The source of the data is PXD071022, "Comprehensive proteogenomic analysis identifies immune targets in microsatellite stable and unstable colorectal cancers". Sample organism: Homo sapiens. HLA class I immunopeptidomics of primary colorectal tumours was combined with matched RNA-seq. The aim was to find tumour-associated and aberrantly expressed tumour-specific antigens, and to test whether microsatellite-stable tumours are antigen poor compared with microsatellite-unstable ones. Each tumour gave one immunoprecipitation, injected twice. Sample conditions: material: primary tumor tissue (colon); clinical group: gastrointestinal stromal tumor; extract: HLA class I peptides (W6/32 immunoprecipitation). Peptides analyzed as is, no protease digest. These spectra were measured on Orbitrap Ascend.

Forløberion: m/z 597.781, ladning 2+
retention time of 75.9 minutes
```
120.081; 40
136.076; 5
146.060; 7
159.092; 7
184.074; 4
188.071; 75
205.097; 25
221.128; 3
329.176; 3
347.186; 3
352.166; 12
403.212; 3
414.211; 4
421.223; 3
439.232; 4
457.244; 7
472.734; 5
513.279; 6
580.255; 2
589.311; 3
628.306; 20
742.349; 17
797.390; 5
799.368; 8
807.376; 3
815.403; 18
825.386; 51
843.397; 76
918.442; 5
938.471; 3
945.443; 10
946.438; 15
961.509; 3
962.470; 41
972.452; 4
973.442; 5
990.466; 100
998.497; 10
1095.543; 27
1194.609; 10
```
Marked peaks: 120.081 -> imm F, 159.092 -> imm W, 205.097 -> y1, 352.166 -> y2, 414.211 -> b3, 513.279 -> b4, 628.306 -> b5, 742.349 -> b6, 815.403 -> a7, 825.386 -> b7-H2O, 843.397 -> b7, 962.470 -> a8, 972.452 -> b8-H2O, 973.442 -> b8-NH3, 990.466 -> b8
Likeliest peptide: RQEVDNTFW [very strong, 99%]
Calculated mass: 1193.5465 Da
Explained intensity: 66%
Protein: E3 ubiquitin-protein ligase Praja-2 (PJA2, O43164)
Location: 404-412
Protein's organism: Homo sapiens
Measured neutral mass: 1193.547 Da
Order not fixed by the main ion series: R1-E3